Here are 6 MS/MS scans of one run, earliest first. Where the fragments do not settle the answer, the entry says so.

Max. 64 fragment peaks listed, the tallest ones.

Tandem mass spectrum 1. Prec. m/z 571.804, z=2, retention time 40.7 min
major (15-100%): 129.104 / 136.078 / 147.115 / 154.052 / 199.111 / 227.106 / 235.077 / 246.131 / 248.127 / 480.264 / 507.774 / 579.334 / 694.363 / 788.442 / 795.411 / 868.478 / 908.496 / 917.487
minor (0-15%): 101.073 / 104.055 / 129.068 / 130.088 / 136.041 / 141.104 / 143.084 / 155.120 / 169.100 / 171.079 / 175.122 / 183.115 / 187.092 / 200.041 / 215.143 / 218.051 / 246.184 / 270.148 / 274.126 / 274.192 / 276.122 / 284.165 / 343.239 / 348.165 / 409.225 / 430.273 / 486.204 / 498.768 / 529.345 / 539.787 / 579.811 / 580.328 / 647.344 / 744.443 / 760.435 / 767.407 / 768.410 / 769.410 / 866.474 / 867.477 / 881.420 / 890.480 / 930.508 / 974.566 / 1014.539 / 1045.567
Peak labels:
y9 2+ 507.774
y7 788.442
y8 917.487
y1 147.115
y1-H2O 129.104
y3 343.239
a2 101.073
y4 430.273
y9 1014.539
y1-NH3 130.088
y9-H2O 2+ 498.768
y5 529.345
b2 129.068
y2 246.184
int(VSP) 284.165
int(PEGW[Oxidation]) 486.204
Match: GAPEGW[Oxidation]VSPVK - 75%; alternatively none of these - 25%

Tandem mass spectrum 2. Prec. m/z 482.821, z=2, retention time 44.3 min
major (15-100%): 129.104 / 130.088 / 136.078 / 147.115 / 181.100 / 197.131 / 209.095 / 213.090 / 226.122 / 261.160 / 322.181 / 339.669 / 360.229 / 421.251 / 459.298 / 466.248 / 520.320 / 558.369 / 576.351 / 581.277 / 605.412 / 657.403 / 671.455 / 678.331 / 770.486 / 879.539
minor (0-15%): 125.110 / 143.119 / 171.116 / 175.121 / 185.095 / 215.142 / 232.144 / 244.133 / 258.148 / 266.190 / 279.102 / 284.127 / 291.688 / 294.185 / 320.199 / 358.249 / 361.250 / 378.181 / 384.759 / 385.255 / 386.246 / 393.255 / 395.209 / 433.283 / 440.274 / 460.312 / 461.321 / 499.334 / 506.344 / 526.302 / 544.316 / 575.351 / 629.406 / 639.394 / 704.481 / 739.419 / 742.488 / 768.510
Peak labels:
y1-H2O 129.104
y5 558.369
y6 671.455
y1 147.115
y4 459.298
b2 197.131
y2 261.160
b6 605.412
y3 360.229
y1-NH3 130.088
y7 768.510
b7 704.481
y2-NH3 244.133
b3 294.185
b5 506.344
y7 2+ 384.759
int(T[Dehydrated]PIV) 393.255
a3 266.190
Match: LT[Dehydrated]PIVVVNK - 90%
Theoretical neutral mass: 963.6117 Da; Cleavages seen: 7 of 8

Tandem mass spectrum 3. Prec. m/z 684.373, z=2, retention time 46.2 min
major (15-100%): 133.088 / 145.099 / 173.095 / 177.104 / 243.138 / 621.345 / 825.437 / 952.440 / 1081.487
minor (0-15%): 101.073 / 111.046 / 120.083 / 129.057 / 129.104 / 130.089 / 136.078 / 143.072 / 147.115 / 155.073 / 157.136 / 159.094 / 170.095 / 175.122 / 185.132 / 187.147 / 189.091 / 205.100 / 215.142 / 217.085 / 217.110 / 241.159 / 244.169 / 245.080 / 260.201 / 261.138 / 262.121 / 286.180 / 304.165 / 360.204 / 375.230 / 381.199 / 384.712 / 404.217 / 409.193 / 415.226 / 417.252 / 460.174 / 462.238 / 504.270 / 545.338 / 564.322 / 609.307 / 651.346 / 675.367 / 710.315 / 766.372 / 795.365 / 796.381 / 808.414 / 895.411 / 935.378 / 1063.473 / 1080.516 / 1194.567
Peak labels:
y2 244.169
y1 147.115
imm. Q 101.073
y1-H2O 129.104
b2 217.085
b4 460.174
b6 710.315
y1-NH3 130.089
y5 545.338
precursor-H2O 2+ 675.367
a2 189.091
Match: SEQDIHISLTPK - 70%; alternatively none of these - 30%

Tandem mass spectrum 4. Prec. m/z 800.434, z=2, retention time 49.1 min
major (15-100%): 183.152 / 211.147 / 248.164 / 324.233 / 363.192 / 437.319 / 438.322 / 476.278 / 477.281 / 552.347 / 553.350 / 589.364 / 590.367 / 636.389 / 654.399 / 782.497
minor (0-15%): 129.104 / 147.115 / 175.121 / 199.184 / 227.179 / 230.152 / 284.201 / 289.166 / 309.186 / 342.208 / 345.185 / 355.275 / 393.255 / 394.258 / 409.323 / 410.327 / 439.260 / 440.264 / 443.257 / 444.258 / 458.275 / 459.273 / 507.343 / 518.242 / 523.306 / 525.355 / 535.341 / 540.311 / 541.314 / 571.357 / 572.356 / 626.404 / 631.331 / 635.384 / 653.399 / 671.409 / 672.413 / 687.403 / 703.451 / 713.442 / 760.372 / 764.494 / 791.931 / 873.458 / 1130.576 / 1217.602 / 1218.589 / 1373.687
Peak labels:
y2 289.166
b2 227.179
b3 284.201
y10 1217.602
a2 199.184
y6 760.372
y7 873.458
y1 175.121
y12 1373.687
y4 518.242
y5 631.331
Match: LLGVSEQIEINN[Deamidated]NR - 55%; alternatively LLGVSEQIEIN[Deamidated]NNR - 20%; alternatively none of these - 25%

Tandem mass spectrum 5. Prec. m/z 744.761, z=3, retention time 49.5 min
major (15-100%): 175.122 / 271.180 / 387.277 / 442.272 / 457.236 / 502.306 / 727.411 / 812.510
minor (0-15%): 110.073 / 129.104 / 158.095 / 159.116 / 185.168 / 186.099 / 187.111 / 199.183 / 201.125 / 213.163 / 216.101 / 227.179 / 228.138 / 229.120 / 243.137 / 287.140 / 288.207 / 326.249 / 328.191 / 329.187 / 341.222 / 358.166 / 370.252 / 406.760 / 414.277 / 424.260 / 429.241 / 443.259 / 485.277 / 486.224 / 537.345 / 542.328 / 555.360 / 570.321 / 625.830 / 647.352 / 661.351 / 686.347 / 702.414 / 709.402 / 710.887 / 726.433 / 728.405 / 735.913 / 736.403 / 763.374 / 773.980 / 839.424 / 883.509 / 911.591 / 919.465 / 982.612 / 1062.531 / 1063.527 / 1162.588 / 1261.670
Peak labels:
y3 387.277
y1 175.122
y7 812.510
y2-NH3 271.180
b12 2+ 661.351
int(LTN) 329.187
int(ENIK) 485.277
y2 288.207
int(VL) 213.163
int(NI) 228.138
imm. H 110.073
a2 201.125
b13 2+ 710.887
int(TN) 216.101
b11 2+ 625.830
y8 911.591
int(VL-CO) 185.168
y9 982.612
b2 229.120
y7 2+ 406.760
y3-NH3 370.252
b6 686.347
y1-NH3 158.095
Match: LDTENIKPTTHAVPLTNVLR - 90%
Theoretical neutral mass: 2231.2274 Da; Cleavages seen: 8 of 19

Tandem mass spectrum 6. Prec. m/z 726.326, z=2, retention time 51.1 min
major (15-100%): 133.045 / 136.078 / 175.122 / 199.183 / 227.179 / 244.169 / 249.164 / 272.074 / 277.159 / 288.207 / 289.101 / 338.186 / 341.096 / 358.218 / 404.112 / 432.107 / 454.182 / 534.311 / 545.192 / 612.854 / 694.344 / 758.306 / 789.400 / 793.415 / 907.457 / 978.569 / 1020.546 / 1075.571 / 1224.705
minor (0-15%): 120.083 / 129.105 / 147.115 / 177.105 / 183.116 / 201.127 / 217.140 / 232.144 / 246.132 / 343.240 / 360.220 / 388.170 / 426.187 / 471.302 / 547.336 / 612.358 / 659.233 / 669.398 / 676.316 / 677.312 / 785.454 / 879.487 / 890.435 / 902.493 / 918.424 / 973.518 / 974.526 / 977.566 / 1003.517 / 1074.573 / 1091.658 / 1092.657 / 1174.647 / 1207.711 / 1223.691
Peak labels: no assignments
Match: unassigned

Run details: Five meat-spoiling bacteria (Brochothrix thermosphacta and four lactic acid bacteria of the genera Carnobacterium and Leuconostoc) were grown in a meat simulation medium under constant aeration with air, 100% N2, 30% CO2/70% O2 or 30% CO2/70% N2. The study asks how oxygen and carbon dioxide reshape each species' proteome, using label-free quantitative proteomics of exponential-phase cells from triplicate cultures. The protease here was trypsin. The instrument was Q Exactive HF-X, and the fragmentation method was HCD.